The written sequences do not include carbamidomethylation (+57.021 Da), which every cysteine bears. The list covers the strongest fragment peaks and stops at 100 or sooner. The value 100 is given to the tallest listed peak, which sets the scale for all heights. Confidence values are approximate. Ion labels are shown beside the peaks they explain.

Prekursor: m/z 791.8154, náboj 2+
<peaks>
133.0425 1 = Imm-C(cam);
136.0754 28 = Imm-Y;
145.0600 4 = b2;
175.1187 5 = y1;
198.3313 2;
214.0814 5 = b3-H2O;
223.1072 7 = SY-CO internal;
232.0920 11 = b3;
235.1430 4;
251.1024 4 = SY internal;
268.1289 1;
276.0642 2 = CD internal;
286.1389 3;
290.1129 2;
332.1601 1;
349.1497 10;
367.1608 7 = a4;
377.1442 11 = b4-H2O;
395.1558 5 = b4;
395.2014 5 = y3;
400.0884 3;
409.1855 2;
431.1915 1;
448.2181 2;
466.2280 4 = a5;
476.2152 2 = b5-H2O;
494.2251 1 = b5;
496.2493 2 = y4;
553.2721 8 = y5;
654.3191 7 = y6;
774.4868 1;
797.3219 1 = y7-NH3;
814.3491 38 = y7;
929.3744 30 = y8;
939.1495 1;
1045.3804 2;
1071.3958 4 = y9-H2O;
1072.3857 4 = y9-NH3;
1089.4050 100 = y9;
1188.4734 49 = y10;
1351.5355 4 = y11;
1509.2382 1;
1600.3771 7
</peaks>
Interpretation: SGSYVCDCTGTGYR
Certainty: firm
Alternative assignments: none in contention
Modified residues: only the fixed ones | Elemental formula: C63H95N19O25S2 | Error: -1.6 ppm | Cleavages seen: 11 of 13 | Neutral mass: 1581.616 Da

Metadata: Species: Schistosoma mansoni. Sample details: material: esophageal fragment of adult worm; time: adult, 45 days after mouse infection. Proteins were digested with trypsin. Note that the instrument was Q Exactive HF.